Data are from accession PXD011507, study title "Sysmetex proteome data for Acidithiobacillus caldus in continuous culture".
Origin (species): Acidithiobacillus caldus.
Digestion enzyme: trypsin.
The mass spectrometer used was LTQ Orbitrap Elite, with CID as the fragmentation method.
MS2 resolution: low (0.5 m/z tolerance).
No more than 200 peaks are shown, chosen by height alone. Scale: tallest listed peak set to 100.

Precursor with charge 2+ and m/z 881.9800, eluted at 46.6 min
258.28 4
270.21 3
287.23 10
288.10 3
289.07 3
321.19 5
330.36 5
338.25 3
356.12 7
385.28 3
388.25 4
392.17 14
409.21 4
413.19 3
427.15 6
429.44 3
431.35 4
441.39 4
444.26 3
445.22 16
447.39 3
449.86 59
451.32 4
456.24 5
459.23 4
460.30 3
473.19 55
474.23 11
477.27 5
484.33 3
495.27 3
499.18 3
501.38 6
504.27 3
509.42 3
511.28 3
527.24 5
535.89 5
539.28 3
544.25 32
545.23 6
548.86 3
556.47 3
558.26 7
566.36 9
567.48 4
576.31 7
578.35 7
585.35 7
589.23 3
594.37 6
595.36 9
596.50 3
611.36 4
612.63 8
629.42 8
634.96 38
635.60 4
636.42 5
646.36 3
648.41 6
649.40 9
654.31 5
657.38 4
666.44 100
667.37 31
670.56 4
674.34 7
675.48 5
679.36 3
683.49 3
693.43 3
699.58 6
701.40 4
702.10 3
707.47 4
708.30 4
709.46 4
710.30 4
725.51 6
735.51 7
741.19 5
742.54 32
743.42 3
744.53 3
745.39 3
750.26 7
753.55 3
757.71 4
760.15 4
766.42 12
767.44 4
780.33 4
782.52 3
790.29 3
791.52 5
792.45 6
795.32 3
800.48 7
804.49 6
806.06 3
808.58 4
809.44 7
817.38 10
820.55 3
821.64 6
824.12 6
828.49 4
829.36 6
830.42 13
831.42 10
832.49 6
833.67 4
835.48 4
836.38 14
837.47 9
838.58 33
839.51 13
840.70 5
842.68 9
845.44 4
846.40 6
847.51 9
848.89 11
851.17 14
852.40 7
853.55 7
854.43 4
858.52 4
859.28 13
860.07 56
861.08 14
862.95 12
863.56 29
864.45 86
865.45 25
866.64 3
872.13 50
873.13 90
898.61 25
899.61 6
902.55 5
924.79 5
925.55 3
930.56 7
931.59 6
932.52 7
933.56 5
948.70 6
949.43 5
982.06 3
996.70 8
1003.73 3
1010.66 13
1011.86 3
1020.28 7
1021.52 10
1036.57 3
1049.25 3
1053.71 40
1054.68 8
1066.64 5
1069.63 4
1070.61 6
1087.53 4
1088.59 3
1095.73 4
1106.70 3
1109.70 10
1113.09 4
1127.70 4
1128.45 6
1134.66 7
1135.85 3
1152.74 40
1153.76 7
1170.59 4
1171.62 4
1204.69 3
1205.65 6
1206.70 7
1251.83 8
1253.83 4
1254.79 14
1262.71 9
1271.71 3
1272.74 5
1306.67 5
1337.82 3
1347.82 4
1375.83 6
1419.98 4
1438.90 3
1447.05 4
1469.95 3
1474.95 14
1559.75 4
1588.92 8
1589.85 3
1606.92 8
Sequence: YTTEVVGDRLQLVGGR
Confidence: 0.99
Mods: none; Backbone bonds with an ion: 11 of 15; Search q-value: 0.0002; Source protein: Single-stranded DNA-binding protein (BAE27_01465, A0A1E7YQP3); Species: Acidithiobacillus caldus; Measured neutral mass: 1761.945 Da
What each peak is: 388.25 y_4, 501.38 y_5, 629.42 y_6, 742.54 y_7, 898.61 y_8, 449.86 y_8++, 1070.61 y_10, 634.96 y_12++, 495.27 b_4, 594.37 b_5, 693.43 b_6, 1021.52 b_9, 1134.66 b_10, 1262.71 b_11, 1375.83 b_12, 1474.95 b_13, 766.42 b_14++, 1588.92 b_15, 1152.74 y_11-NH3, 477.27 b_4-H2O, 847.51 b_8-H2O, 338.25 a_3, 566.36 a_5, 873.13 prec-H2O++, 743.42 y_7 iso1, 899.61 y_8 iso1, 1135.85 b_10 iso1, 1153.76 y_11-NH3 iso1, 1589.85 b_15 iso1